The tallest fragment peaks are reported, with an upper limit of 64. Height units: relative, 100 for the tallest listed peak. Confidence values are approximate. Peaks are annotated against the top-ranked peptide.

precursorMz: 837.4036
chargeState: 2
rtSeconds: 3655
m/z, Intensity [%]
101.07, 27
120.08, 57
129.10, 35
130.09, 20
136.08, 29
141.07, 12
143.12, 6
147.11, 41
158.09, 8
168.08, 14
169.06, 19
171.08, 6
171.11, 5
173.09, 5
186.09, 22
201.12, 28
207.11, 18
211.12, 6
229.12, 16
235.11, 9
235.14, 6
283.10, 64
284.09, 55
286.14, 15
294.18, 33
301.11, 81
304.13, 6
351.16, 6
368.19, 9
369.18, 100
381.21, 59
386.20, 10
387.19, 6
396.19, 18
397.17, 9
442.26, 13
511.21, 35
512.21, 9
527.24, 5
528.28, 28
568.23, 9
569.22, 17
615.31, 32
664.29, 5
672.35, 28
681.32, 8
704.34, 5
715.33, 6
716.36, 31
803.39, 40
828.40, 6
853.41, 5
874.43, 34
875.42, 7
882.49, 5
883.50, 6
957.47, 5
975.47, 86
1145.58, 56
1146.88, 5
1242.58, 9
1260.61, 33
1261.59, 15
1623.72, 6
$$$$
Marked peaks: y1 147.11, y2 294.18, y3 381.21, y4 528.28, y5 615.31, y6 716.36, y7 803.39, y8 874.43, y9 975.47, y11 1145.58, y12 1260.61, b2 186.09, b3 301.11, y1-H2O 129.10, y1-NH3 130.09, y9-H2O 957.47, b2-H2O 168.08, b2-NH3 169.06, b3-H2O 283.10, b3-NH3 284.09, b4-H2O 396.19, b4-NH3 397.17, b5-H2O 511.21, b6-H2O 568.23, b6-NH3 569.22, b7-H2O 681.32, a1 101.07, a2 158.09, precursor-H2O^2 828.40, int GL-CO 143.12, int GL 171.11, int TA 173.09, int DI-CO 201.12, int SF-CO 207.11, int DI 229.12, int SF 235.11, int GDI 286.14, int DGLT 387.19, imm. F 120.08
Possible peptides:
1. QGDIDGLTASTSFSFK [almost certain, 99%]
PTMs: none | Molecular formula: C73H112N18O27 | Monoisotopic mass: 1672.7944 Da | Error: -1.1 ppm | Bond coverage: 13 of 15

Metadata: Experimental condition: material: cell pellet. Proteolytic enzyme: trypsin. Spectra were acquired on Q Exactive.